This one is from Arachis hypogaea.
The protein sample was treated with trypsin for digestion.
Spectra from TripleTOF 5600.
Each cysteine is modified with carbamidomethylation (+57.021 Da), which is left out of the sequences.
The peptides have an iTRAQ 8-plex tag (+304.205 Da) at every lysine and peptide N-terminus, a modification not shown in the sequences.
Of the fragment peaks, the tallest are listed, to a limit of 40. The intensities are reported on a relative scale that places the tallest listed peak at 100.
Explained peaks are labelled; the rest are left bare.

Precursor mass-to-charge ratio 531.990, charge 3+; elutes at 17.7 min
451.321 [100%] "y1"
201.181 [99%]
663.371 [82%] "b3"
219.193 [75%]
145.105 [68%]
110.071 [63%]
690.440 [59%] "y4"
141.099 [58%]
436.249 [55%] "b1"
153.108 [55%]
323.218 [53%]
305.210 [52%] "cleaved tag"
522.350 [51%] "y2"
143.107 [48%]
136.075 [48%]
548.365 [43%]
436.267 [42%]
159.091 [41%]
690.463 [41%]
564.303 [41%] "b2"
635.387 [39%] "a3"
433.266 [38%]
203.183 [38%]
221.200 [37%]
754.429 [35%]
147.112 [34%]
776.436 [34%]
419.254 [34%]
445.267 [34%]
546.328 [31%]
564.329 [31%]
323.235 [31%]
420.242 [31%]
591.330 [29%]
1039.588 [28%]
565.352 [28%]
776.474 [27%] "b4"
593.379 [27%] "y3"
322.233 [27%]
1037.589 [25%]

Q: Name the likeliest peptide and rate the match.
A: MQVLQPAAK 0.99

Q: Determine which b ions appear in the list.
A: b1, b2, b3 and b4.